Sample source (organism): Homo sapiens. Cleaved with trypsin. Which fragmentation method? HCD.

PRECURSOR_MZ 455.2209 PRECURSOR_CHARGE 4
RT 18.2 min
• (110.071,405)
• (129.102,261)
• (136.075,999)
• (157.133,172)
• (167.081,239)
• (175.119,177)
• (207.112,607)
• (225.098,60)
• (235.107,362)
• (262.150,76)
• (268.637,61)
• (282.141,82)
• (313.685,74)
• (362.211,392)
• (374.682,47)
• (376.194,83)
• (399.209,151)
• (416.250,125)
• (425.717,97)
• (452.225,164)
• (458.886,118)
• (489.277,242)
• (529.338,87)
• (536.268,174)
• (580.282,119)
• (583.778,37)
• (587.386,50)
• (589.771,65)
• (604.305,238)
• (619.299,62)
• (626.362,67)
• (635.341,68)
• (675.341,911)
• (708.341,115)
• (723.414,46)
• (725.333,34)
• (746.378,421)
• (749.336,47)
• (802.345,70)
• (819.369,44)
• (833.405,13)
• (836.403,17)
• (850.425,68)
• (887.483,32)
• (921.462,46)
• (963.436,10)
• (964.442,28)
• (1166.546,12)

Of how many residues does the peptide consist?
The peptide is 16 residues long.

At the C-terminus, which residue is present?
Arginine, symbol R.

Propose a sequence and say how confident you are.
QMALHANMASQVHHSR - very high

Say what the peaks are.
* 175.12 = y1
* 262.15 = y2
* 399.21 = y3
* 536.27 = y4
* 268.64 = y4^2+
* 635.34 = y5
* 850.43 = y7
* 425.72 = y7^2+
* 921.46 = y8
* 1166.55 = y10
* 583.78 = y10^2+
* 619.30 = y11^2+
* 458.89 = y12^3+
* 833.41 = y7-NH3
* 452.23 = y8-H2O^2+
* 836.40 = y15-H2O^2+
* 282.14 = b5-H2O^2+
* 749.34 = b7-NH3
* 374.68 = b7-H2O^2+
* 110.07 = Imm-H

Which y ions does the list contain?
y1, y2, y3, y4, y5, y7, y8, y10, y11 and y12.

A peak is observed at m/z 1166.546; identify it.
Peak m/z 1166.546 -> y10: the last 10 residues (NMASQVHHSR), charge 1+.